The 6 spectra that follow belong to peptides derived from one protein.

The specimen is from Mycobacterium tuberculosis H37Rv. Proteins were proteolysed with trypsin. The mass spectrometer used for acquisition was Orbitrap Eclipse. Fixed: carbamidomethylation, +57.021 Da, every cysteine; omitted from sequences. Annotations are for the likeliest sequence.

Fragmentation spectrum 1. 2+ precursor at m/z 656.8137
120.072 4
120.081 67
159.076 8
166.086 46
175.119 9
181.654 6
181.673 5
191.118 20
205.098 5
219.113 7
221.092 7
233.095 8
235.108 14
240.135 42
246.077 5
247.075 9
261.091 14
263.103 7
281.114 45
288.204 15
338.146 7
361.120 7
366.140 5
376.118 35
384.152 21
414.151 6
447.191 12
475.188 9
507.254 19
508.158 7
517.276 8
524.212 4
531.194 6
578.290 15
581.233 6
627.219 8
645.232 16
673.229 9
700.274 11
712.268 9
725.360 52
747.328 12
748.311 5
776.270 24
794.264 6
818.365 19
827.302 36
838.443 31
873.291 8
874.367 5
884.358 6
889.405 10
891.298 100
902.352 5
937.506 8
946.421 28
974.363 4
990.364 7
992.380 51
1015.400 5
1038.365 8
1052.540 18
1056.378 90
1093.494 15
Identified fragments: {"175.119": "y1 +R", "507.254": "y5", "578.290": "y6 +A", "725.360": "y7 +F", "838.443": "y8 +I", "937.506": "y9 +V", "1052.540": "y10 +D", "261.091": "b2 +ME", "376.118": "b3 +D", "475.188": "b4 +V", "233.095": "a2", "447.191": "a4", "120.081": "imm(F)"}
Shortlist: {"MEDVIFAGTSSR": "99%"}
Probable co-eluting peptide: AFFGAADDNDLR [z=2] - b2 219.113, y2 288.204, y4 517.276, y6 747.328, y7 818.365, y8 889.405, y9 946.421, y10 1093.494

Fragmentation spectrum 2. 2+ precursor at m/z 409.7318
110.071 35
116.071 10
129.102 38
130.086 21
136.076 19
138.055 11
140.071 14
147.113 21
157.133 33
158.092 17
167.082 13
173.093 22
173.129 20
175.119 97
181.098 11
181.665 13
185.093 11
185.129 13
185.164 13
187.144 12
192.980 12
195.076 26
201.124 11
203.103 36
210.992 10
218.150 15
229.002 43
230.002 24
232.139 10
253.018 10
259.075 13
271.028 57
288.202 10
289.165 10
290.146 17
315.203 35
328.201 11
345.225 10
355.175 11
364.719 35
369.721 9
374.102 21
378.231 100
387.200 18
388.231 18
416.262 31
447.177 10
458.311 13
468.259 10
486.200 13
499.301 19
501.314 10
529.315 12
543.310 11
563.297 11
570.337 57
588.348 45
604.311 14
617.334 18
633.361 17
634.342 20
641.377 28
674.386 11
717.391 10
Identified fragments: {"175.119": "y1 +R", "345.225": "y3 +AV", "416.262": "y4 +A", "563.297": "y5 +M[Oxidation]", "185.129": "b2 +LA", "158.092": "y1-NH3", "328.201": "y3-NH3", "499.301": "y5-CH4SO", "570.337": "y6-CH4SO", "641.377": "y7-CH4SO", "157.133": "a2"}
Shortlist: {"LAAM[Oxidation]AAVR": "99%"}

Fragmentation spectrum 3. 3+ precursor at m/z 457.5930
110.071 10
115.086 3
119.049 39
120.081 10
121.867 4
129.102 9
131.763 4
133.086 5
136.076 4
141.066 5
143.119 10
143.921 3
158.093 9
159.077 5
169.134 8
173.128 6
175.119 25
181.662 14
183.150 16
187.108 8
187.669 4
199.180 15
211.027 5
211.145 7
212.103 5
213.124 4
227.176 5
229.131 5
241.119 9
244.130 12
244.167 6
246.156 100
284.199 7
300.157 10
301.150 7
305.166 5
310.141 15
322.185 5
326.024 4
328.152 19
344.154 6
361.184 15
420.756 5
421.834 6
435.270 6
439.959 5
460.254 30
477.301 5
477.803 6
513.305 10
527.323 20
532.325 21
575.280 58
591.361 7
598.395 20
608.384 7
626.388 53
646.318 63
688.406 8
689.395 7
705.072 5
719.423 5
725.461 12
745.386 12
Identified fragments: {"175.119": "y1 +R", "246.156": "y2 +A", "361.184": "y3 +D", "460.254": "y4 +V", "575.280": "y5 +D", "646.318": "y6 +A", "745.386": "y7 +V", "244.130": "b2 +KD", "527.323": "b5 +LLG", "626.388": "b6 +V", "725.461": "b7 +V", "158.093": "y1-NH3", "229.131": "y2-NH3", "344.154": "y3-NH3", "608.384": "b6-H2O", "598.395": "a6", "199.180": "LL-CO internal", "227.176": "LL internal", "284.199": "LLG internal"}
Shortlist: {"KDLLGVVADVDAR": "99%"}

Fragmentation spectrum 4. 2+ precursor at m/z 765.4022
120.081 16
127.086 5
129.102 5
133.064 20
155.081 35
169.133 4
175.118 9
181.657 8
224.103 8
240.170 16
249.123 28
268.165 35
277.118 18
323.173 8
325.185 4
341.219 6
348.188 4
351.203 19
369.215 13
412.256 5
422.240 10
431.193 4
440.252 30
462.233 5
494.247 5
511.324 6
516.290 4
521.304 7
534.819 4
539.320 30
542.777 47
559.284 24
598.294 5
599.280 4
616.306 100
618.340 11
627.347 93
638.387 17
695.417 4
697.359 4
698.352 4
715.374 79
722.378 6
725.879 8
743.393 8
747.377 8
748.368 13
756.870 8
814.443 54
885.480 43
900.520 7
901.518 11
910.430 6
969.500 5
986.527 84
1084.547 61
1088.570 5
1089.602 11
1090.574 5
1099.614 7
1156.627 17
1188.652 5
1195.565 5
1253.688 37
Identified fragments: {"348.188": "y4", "462.233": "y5 +N", "559.284": "y6 +P", "616.306": "y7 +G", "715.374": "y8 +V", "814.443": "y9 +V", "885.480": "y10 +A", "986.527": "y11 +T", "1099.614": "y12 +I", "1156.627": "y13 +G", "1253.688": "y14 +P", "627.347": "y14++", "277.118": "b2 +FE", "431.193": "b4 +PG", "129.102": "y1-H2O", "598.294": "y7-H2O", "599.280": "y7-NH3", "697.359": "y8-H2O", "969.500": "y11-NH3", "618.340": "y14-H2O++", "698.352": "b7-H2O", "249.123": "a2", "127.086": "PG-CO internal", "155.081": "PG internal", "268.165": "PGI internal", "369.215": "PGIT internal", "440.252": "PGITA internal", "539.320": "PGITAV internal", "120.081": "imm(F)"}
Shortlist: {"FEPGITAVVGPNGSGK": "99%"}

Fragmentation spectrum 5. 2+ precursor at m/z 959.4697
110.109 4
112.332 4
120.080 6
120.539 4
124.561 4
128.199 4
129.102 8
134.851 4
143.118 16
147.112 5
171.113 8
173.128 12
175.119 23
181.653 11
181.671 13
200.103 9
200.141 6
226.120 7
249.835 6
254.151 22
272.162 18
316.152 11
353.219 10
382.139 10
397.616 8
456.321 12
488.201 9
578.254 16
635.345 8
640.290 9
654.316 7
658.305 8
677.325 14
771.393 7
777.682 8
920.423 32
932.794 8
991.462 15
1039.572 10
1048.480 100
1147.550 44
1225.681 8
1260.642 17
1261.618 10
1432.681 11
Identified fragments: {"175.119": "y1 +R", "578.254": "y6", "677.325": "y7 +V", "920.423": "y9 +GW", "991.462": "y10 +A", "1048.480": "y11 +G", "1147.550": "y12 +V", "1260.642": "y13 +L", "1432.681": "y15 +GD", "171.113": "b2 +AV", "272.162": "b3 +T", "658.305": "b7", "771.393": "b8 +L", "254.151": "b3-H2O", "353.219": "b4-H2O", "640.290": "b7-H2O", "143.118": "a2", "316.152": "TVD internal"}
Shortlist: {"AVTVDGDLVGAGWVSGGSDR": "99%"}

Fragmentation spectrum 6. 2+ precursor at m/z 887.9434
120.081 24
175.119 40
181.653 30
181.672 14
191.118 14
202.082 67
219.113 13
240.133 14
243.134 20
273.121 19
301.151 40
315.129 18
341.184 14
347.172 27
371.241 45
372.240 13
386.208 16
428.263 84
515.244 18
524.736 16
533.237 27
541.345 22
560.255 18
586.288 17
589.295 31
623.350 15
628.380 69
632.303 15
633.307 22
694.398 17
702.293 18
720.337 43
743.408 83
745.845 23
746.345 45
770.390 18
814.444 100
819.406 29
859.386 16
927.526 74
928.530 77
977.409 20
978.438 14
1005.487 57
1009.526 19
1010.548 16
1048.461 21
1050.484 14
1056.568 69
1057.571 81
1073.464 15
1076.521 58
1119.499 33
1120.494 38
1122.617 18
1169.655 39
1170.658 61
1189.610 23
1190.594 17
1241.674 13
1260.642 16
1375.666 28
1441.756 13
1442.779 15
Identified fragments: {"589.295": "y6", "720.337": "y7 +M", "819.406": "y8 +V", "1005.487": "y9 +W", "1076.521": "y10 +A", "1189.610": "y11 +L", "1260.642": "y12 +A", "1375.666": "y13 +D", "202.082": "b2 +SN", "301.151": "b3 +V", "515.244": "b5 +VD", "586.288": "b6 +A", "386.208": "y4-NH3", "315.129": "GEQ internal"}
Shortlist: {"SNVVDALAWVMGEQGAK": "99%"}
Probable co-eluting peptide: FAQADVTDEAAVSNALELADSLGPVR [z=3] - y1 175.119, b2 219.113, b3 347.172, y3 371.241, y4 428.263, b5 533.237, y5 541.345, y6 628.380, b6 632.303, y7 743.408, y8 814.444, y9 927.526, b10 1048.461, y10 1056.568, b11 1119.499, y11 1169.655

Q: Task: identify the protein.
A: Chromosome partition protein Smc (smc, P9WGF3).

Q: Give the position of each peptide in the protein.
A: FEPGITAVVGPNGSGK (22-37), SNVVDALAWVMGEQGAK (38-54), MEDVIFAGTSSR (61-72), AVTVDGDLVGAGWVSGGSDR (637-656), LAAMAAVR (884-891), KDLLGVVADVDAR (1030-1042).

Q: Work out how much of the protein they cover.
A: 7% (86 of 1205 residues).